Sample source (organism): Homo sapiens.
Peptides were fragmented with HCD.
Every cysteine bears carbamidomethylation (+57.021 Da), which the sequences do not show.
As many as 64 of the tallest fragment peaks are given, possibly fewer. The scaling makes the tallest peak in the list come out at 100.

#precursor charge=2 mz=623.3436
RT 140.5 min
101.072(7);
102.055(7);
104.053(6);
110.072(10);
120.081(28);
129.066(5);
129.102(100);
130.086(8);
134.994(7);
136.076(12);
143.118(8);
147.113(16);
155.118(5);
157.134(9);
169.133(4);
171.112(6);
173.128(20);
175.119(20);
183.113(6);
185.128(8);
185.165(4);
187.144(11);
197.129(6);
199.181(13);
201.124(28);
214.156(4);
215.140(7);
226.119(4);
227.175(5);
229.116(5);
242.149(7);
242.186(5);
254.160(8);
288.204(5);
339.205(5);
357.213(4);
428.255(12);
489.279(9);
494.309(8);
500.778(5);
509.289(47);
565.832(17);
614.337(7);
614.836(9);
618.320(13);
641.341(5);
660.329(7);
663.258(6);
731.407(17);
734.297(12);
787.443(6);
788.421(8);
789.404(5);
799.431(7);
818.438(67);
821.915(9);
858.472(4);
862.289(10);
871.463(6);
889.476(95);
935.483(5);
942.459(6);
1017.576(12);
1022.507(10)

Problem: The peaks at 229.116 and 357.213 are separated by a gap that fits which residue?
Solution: Measured gap 128.097 versus residue mass 128.095: a match to lysine (K).

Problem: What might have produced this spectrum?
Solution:
* N[+0.9840]LKASLENSLR (confidence 0.99)

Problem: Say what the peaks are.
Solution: y8 889.476; y7 818.438; y9²⁺ 509.289; a2 201.124; y1 175.119; y10²⁺ 565.832; y6 731.407; y5 618.320; y9 1017.576; b4 428.255; prec-NH3²⁺ 614.836; y4 489.279; Imm-E 102.055; prec-H2O²⁺ 614.337; y2 288.204; y9-NH3²⁺ 500.778; b2 229.116; LK internal 242.186; b3-H2O 339.205; b3 357.213

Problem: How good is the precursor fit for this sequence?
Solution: theoretical_mz=623.3435; error=+0.1 ppm.